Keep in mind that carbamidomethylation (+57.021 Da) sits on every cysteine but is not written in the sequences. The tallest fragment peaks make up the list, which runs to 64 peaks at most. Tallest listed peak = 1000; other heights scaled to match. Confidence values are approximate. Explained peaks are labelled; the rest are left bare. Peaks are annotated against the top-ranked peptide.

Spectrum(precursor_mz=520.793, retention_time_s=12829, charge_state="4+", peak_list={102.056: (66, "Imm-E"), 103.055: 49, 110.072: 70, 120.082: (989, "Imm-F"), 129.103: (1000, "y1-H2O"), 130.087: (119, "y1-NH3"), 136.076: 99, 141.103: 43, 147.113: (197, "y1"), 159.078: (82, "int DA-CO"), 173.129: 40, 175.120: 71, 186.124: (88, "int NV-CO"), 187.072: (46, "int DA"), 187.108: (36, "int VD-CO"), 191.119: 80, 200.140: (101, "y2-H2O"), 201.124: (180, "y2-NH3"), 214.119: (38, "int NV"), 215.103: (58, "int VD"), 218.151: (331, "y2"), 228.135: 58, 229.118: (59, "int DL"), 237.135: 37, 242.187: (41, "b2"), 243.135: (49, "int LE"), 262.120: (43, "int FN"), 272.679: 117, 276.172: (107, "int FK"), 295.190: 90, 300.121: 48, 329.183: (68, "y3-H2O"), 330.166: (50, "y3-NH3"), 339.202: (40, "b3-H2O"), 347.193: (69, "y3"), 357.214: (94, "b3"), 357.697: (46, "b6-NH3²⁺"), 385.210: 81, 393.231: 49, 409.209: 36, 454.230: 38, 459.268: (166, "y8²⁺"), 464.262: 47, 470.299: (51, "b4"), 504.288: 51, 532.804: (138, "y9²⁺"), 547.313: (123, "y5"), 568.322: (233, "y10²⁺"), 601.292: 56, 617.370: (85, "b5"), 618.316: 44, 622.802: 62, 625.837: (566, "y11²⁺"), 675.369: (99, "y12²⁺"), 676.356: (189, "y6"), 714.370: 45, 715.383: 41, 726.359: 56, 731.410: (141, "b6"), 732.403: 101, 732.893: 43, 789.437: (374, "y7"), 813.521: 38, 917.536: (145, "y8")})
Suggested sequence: LKDLFNVDAFKLESLEAK - confident
Calculated monoisotopic mass: 2079.1252 Da | Protein match: Kinetochore protein NDC80 homolog (NDC80, O14777) | Protein positions: 254-271 | Residues the ladder does not order: L1-K2, S14-L15

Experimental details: The biological material was derived from Homo sapiens. Conditions of this sample: material: cell line; strain: TYKNU. Digestion: trypsin. Precursor fragmentation: HCD.